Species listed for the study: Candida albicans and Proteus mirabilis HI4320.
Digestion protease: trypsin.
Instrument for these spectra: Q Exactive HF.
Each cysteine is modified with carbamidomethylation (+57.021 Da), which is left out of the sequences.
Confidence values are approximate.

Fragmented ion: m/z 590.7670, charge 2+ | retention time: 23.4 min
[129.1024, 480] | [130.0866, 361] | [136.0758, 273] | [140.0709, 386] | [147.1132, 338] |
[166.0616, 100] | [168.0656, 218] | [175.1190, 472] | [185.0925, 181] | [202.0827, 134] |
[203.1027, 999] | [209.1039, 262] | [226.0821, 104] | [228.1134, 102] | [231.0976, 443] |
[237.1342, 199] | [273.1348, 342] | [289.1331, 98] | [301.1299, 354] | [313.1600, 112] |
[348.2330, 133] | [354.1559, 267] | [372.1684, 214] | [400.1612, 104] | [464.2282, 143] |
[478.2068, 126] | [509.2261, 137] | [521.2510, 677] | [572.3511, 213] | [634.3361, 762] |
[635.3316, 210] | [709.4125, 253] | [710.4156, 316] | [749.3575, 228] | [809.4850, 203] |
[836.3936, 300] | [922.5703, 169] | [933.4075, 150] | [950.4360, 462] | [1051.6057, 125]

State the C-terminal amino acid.
Arginine [R].

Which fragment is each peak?
y1 +R at 175.1190; y4 +GTM at 464.2282; y5 +G at 521.2510; y6 +L at 634.3361; y7 +D at 749.3575; y8 +S at 836.3936; y9 +N at 950.4360; b2 +TE at 231.0976; y2-NH3 at 289.1331; y9-NH3 at 933.4075; a2 at 203.1027; int(NS) at 202.0827

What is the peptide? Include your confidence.
TENSDLGGTMR
Confidence: 99%

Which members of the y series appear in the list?
y1, y4, y5, y6, y7, y8 and y9.

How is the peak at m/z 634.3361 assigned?
You are looking at y6 at m/z 634.3361, which corresponds to the last 6 residues (LGGTMR), charge 1+.

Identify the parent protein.
CTP synthase (pyrG, B4EUF6, Proteus mirabilis), residues 430 to 440.

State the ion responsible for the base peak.
It is a2 at m/z 203.1027: the first 2 residues (TE), charge 1+, minus CO.